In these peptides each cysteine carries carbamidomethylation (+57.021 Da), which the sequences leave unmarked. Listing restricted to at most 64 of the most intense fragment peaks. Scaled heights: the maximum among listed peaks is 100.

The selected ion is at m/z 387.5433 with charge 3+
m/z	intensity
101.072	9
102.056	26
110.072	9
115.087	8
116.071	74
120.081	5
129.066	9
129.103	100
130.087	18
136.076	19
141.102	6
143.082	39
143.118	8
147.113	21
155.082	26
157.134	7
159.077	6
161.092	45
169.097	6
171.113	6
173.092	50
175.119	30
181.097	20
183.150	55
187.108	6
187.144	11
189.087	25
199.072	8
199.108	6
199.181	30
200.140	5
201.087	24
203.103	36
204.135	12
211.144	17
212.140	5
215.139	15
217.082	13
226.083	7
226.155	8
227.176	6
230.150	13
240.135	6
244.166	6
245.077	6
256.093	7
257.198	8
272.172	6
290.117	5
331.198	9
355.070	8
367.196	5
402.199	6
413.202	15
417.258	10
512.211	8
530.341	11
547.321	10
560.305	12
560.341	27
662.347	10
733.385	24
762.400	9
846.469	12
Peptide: STPLSDTKKPS
Match confidence: 0.85
Alternatives: none
PTMs: none | Monoisotopic mass: 1159.6085 Da | Cleavages seen: 6 of 10 | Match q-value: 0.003 | Protein match: Microtubule-associated protein 1B (Map1b, P14873) | Taxon: Mus musculus | Peptide ends: one end was not made by the enzyme | Order not fixed by the main ion series: S1-T2, P3-L4, S5-D6, P10-S11
Fragment annotation:
101.072	9	?
102.056	26	?
110.072	9	?
115.087	8	?
116.071	74	?
120.081	5	?
129.066	9	?
129.103	100	?
130.087	18	?
136.076	19	?
141.102	6	?
143.082	39	?
143.118	8	?
147.113	21	?
155.082	26	?
157.134	7	?
159.077	6	?
161.092	45	a2
169.097	6	?
171.113	6	?
173.092	50	?
175.119	30	?
181.097	20	?
183.150	55	?
187.108	6	?
187.144	11	?
189.087	25	b2
199.072	8	?
199.108	6	?
199.181	30	?
200.140	5	?
201.087	24	?
203.103	36	y2
204.135	12	?
211.144	17	?
212.140	5	?
215.139	15	?
217.082	13	?
226.083	7	?
226.155	8	?
227.176	6	?
230.150	13	y4²⁺
240.135	6	?
244.166	6	?
245.077	6	?
256.093	7	?
257.198	8	?
272.172	6	?
290.117	5	?
331.198	9	y3
355.070	8	?
367.196	5	?
402.199	6	?
413.202	15	?
417.258	10	?
512.211	8	?
530.341	11	?
547.321	10	?
560.305	12	?
560.341	27	y5
662.347	10	?
733.385	24	?
762.400	9	y7
846.469	12	?

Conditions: The biological material was derived from Mus musculus. Proteolysis was carried out with trypsin. Instrument of acquisition: Q Exactive HF. Fragment peaks have been charge-reduced to 1+ wherever their charge could be determined.